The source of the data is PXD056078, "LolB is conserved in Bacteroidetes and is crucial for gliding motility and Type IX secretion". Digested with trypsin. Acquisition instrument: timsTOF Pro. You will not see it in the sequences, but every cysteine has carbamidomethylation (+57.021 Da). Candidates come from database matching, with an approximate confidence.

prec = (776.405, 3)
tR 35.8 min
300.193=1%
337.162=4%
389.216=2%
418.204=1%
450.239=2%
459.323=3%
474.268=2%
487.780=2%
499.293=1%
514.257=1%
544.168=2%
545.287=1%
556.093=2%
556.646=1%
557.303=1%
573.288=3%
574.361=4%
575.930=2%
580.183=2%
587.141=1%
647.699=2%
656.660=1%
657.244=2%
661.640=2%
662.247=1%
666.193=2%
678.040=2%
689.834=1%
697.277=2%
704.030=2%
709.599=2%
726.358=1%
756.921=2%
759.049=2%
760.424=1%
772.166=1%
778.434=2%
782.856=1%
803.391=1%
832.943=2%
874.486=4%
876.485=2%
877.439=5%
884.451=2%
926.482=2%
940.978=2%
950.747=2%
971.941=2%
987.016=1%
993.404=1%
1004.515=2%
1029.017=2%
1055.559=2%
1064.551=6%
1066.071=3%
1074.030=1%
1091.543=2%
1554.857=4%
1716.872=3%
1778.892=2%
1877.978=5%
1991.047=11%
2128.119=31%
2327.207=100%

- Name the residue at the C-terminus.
  Lysine, symbol K.

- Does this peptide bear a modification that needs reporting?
  Yes (deamidation on N16).

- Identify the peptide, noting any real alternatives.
  AQHLVDIVAYEDVYHN[+0.9840]AIKK
ID confidence: very likely, 95%

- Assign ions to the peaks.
  2327.207 precursor | 2128.119 y18 | 1991.047 y17 | 1064.551 y18²⁺ | 1877.978 y16 | 877.439 b15²⁺ | 574.361 y5 | 874.486 y7 | 337.162 b3 | 459.323 y4 | 1778.892 y15 | 876.485 b8 | 389.216 b7²⁺ | 450.239 b4 | 1055.559 y18-H2O²⁺ | 474.268 b9²⁺ | 987.016 y17-H2O²⁺ | 726.358 y12²⁺

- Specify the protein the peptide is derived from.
  Protease-4 (SAMN05444388_101194, A0A1M5G010), residues 250 to 269.

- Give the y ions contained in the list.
  y4, y5, y7, y12, y15, y16, y17 and y18.

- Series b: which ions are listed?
  b3, b4, b7, b8, b9 and b15.